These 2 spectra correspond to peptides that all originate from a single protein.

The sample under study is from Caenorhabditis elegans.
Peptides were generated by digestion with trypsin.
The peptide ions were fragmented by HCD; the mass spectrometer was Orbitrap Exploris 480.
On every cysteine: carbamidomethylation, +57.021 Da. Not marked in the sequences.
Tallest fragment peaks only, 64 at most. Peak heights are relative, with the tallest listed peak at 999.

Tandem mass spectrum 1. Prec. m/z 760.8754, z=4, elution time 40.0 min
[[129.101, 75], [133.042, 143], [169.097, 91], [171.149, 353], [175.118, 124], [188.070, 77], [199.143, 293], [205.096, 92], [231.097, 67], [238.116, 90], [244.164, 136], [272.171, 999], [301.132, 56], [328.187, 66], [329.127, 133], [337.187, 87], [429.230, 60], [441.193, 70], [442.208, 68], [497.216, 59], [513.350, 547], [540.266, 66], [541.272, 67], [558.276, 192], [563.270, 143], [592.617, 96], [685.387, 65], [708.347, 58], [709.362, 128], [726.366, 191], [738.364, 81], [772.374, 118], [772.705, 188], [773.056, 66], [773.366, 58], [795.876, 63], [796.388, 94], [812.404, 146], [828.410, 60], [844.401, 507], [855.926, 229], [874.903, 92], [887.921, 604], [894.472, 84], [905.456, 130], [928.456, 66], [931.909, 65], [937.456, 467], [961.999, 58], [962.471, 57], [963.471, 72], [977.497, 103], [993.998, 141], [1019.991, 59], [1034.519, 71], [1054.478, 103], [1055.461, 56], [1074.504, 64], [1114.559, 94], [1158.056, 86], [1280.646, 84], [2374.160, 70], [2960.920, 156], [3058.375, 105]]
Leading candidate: VVETEPAPACIVSPDTM(ox)IHYEGDPIKR
Assignment confidence: high
Peak labels: y1 = 175.118 | y4 = 513.350 | y6 = 685.387 | y8 = 977.497 | y9 = 1114.559 | y12++ = 738.364 | y13++ = 795.876 | y14++ = 844.401 | y14+++ = 563.270 | y15++ = 887.921 | y16++ = 937.456 | y17++ = 993.998 | y20++ = 1158.056 | y20+++ = 772.374 | y22+++ = 828.410 | b2 = 199.143 | b3 = 328.187 | b4 = 429.230 | b5 = 558.276 | b7 = 726.366 | b10 = 1054.478 | y14-CH4SO++ = 812.404 | y15-CH4SO++ = 855.926 | y16-CH4SO++ = 905.456 | y16-H2O++ = 928.456 | y17-CH4SO++ = 961.999 | b5-H2O = 540.266 | b7-H2O = 708.347 | a2 = 171.149 | PA internal = 169.097 | ET internal = 231.097 | PAC internal = 329.127 | PAPA internal = 337.187 | PACI internal = 442.208 | PAPAC internal = 497.216 | imm C(cam) = 133.042 | y20+++ M+1 = 772.705

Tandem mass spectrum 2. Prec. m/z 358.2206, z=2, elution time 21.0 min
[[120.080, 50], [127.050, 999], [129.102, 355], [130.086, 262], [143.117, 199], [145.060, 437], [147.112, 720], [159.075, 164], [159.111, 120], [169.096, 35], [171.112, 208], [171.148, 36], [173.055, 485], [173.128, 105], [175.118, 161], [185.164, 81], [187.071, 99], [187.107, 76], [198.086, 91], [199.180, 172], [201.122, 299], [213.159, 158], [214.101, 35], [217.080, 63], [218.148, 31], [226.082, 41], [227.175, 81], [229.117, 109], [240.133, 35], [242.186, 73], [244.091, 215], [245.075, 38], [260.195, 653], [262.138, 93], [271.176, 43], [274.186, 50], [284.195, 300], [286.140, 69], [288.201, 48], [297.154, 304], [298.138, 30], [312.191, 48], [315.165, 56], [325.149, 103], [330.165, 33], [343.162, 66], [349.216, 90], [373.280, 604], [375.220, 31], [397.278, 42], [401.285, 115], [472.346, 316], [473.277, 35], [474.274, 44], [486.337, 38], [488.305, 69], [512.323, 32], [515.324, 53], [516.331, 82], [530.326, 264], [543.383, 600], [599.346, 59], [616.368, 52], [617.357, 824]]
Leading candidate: GDAVILK
Assignment confidence: fairly high
Peak labels: y1 = 147.112 | y2 = 260.195 | y3 = 373.280 | y4 = 472.346 | y5 = 543.383 | b2 = 173.055 | b3 = 244.091 | b4 = 343.162 | y1-H2O = 129.102 | y1-NH3 = 130.086 | y2-H2O = 242.186 | b3-H2O = 226.082 | b4-H2O = 325.149 | a2 = 145.060 | a4 = 315.165 | parent-H2O++ = 349.216 | AV-CO internal = 143.117 | DA-CO internal = 159.075 | AV internal = 171.112 | VI-CO internal = 185.164 | DA internal = 187.071 | IL-CO internal = 199.180 | VI internal = 213.159 | IL internal = 227.175 | AVI internal = 284.195 | DAV internal = 286.140 | AVIL internal = 397.278

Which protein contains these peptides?
Transitional endoplasmic reticulum ATPase homolog 1 (cdc-48.1, P54811).

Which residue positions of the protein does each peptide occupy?
GDAVILK (60-66), VVETEPAPACIVSPDTMIHYEGDPIKR (171-197).

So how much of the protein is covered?
Covered: 34 of 809 residues = 4%.